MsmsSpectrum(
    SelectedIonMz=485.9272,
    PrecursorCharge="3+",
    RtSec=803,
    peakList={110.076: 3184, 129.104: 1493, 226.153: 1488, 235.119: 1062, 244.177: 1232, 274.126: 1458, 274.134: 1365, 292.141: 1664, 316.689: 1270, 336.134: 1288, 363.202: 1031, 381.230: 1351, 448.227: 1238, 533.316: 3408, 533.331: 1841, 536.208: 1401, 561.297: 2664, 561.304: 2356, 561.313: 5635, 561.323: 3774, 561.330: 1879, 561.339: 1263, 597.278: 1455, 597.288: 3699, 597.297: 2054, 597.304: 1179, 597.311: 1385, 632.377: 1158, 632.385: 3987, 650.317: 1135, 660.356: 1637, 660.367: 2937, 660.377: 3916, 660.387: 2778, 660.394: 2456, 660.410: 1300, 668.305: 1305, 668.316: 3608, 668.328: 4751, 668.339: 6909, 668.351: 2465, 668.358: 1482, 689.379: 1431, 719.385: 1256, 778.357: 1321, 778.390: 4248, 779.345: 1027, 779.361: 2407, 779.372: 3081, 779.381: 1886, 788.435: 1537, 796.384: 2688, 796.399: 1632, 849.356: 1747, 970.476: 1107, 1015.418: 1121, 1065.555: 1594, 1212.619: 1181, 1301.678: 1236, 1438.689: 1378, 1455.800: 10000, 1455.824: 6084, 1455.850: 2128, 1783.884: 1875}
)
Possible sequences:
1) GPHVGLVQASEHPK (confidence 0.99)
Modifications: none | Molecular formula: C64H102N20O19 | Calculated monoisotopic mass: 1454.7630 Da | Bonds covered: 10 of 13 | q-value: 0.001 | Observed mass: 1454.760 Da
Ions assigned: 381.23 y3 | 597.30 y5 | 668.34 y6 | 796.40 y7 | 1065.56 y10 | 1301.68 y12 | 292.14 b3 | 448.23 b5 | 561.31 b6 | 660.39 b7 | 788.44 b8 | 1212.62 b12 | 129.10 y1-18 | 226.15 y2-18 | 650.32 y6-18 | 778.39 y7-18 | 779.37 y7-17 | 274.13 b3-18 | 533.32 a6 | 632.39 a7

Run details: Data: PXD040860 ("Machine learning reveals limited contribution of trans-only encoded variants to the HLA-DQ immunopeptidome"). Organism(s): Homo sapiens. The sample: run type: fraction series; strain: IHW09043; material: HLA-homozygous B lymphoblastoid cells; medium: RPMI with 15% fetal bovine serum and sodium pyruvate; extract: HLA-DQ-bound peptides (SPVL3 antibody affinity eluate); fraction: RP-HPLC fraction 17. Data were acquired on peptides that had not been treated with a protease. Measured on TripleTOF 5600.